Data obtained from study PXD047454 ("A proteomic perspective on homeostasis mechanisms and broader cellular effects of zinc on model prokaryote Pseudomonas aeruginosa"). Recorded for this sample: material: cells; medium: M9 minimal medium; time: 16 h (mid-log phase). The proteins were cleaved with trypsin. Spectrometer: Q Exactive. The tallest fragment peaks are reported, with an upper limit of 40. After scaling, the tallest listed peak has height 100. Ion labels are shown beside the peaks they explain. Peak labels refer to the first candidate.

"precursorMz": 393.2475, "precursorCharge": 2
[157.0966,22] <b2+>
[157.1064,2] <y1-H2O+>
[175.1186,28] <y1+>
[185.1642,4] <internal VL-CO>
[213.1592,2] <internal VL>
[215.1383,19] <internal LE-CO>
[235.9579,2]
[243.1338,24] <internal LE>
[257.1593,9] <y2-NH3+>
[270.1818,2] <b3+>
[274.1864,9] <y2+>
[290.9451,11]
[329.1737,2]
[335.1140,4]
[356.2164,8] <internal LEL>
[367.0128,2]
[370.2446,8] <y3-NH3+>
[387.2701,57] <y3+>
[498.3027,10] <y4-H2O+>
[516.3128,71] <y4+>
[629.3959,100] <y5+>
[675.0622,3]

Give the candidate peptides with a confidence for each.
GVLELVR (confidence 99%)

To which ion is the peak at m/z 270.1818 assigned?
What appears at m/z 270.1818 is b3+, namely the first 3 residues (GVL), charge 1+.